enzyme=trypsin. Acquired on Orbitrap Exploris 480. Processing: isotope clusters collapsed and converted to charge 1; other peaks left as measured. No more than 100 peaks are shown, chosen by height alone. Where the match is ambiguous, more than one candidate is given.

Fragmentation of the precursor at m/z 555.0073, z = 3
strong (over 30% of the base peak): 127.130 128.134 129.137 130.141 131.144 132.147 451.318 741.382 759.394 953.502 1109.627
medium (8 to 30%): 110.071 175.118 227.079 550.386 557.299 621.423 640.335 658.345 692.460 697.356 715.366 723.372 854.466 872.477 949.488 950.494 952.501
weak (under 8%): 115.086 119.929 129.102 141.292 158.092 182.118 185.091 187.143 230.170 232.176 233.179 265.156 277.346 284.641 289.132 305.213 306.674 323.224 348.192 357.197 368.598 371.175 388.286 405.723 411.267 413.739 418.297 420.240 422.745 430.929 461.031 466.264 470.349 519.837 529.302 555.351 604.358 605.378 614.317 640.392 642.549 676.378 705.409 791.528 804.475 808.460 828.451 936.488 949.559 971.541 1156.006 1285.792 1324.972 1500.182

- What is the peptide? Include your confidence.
  [+304.2071]-DHTTLVAAVK[+304.2071], 99%

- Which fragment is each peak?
  451.318 y1
550.386 y2
621.423 y3
692.460 y4
791.528 y5
420.240 b1
557.299 b2
658.345 b3
759.394 b4
872.477 b5
971.541 b6
640.335 b3-H2O
741.382 b4-H2O
854.466 b5-H2O
529.302 a2
110.071 immonium H
305.213 cleaved tag
127.130 tag reporter
128.134 tag reporter
129.137 tag reporter
130.141 tag reporter
131.144 tag reporter
132.147 tag reporter